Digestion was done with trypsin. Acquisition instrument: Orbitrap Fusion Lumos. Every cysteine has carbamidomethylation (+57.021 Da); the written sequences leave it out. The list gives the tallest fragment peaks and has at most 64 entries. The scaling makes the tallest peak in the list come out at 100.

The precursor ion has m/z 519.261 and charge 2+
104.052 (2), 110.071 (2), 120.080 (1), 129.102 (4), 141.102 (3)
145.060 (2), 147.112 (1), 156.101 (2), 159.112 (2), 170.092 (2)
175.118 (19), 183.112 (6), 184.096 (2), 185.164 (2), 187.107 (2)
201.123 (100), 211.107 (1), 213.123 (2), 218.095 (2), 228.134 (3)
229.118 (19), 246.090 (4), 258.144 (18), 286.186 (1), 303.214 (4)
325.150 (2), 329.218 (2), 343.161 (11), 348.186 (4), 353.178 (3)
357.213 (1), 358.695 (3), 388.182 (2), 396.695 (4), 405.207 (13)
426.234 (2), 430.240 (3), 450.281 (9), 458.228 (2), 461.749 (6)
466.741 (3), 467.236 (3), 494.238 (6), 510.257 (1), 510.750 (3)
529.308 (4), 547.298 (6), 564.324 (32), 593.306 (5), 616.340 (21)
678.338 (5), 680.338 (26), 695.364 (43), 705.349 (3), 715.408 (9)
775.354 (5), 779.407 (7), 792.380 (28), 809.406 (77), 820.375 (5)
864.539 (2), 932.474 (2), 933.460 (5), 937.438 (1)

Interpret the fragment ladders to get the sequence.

Since the precursor at m/z 519.261 has charge 2+, its neutral mass is 1036.507 Da.

y series, C-terminal end first, starting from the mass of water plus a proton (19.018):
y1 175.118: +156.100 = R
y2 303.214: +128.096 = K
y3 450.281: +147.067 = F
y4 564.324: +114.043 = N
y5 695.364: +131.040 = M
y6 809.406: +114.042 = N
Subtract the last y ion from the whole peptide (MH+): 228.11 = possibly D + L/I, or E + V, or M + P (order not shown)

b series from the N-terminal end, starting value H+ (1.007):
b2 229.118: +228.111 = possibly D + L/I, or E + V, or M + P (order not shown)
b3 343.161: +114.043 = N

The steps fix <gap 228.111>NMNFKR, where a mass stands for residues that they leave open.

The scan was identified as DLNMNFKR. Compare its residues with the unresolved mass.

DL accounts for the 228.111 gap (calc. 228.111).
The peptide's calculated mass is 1036.512 Da.

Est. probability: 99%
Annotated peaks: 104.052 [imm M]; 120.080 [imm F]; 175.118 [y1+]; 201.123 [a2+]; 211.107 [b2-H2O+]; 218.095 [internal NM-CO]; 228.134 [internal LN]; 229.118 [b2+]; 246.090 [internal NM]; 286.186 [y2-NH3+]; 303.214 [y2+]; 325.150 [b3-H2O+]; 343.161 [b3+]; 348.186 [y5++]; 396.695 [y6-NH3++]; 405.207 [y6++]; 450.281 [y3+]; 461.749 [y7++]; 510.257 [p-H2O++]; 510.750 [p-NH3++]; 547.298 [y4-NH3+]; 564.324 [y4+]; 678.338 [y5-NH3+]; 695.364 [y5+]; 792.380 [y6-NH3+]; 809.406 [y6+]